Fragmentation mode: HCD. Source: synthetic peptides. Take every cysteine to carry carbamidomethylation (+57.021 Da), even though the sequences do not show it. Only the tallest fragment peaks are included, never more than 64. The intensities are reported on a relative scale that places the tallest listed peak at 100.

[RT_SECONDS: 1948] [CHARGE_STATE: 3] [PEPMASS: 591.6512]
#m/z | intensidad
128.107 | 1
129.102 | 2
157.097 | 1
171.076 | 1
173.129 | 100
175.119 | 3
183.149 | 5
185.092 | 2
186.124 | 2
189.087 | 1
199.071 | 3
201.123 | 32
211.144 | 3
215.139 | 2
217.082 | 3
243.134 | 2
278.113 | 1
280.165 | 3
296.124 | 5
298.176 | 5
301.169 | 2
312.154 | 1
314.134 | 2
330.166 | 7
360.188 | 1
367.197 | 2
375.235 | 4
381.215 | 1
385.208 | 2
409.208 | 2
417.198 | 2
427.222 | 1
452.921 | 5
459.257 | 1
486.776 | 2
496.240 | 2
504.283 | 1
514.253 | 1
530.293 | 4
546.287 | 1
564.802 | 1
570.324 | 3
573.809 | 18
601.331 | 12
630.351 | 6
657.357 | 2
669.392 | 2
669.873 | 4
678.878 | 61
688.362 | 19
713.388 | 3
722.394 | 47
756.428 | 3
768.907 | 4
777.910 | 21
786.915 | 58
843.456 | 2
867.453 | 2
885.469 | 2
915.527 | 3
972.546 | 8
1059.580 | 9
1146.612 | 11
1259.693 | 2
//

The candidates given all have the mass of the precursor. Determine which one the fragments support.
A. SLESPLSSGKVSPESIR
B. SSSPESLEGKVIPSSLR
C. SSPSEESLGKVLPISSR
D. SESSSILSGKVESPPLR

(A)

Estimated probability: 99%
What each peak is: 157.097 is SP-CO internal; 173.129 is a2+; 175.119 is y1+; 183.149 is PL-CO internal; 185.092 is SP internal; 186.124 is GK internal; 189.087 is ES-CO internal; 199.071 is ES-H2O internal; 201.123 is b2+; 211.144 is PL internal; 215.139 is LE-CO internal; 217.082 is ES internal; 243.134 is LE internal; 280.165 is SPL-H2O internal; 296.124 is ESP-H2O internal; 298.176 is SPL internal; 301.169 is y5++; 312.154 is b3-H2O+; 314.134 is ESP internal; 330.166 is b3+; 360.188 is SSGK internal; 375.235 is y3+; 385.208 is SPLS internal; 417.198 is b4+; 427.222 is LESP internal; 486.776 is y9++; 496.240 is b5-H2O+; 504.283 is y4+; 514.253 is b5+; 530.293 is y10++; 564.802 is y11-H2O++; 570.324 is PLSSGK internal; 573.809 is y11++; 601.331 is y5+; 630.351 is y12++; 669.873 is y13-H2O++; 678.878 is y13++; 688.362 is y6+; 713.388 is y14-H2O++; 722.394 is y14++; 777.910 is y15-H2O++; 786.915 is y15++; 843.456 is y16++; 915.527 is y8+; 972.546 is y9+; 1059.580 is y10+; 1146.612 is y11+; 1259.693 is y12+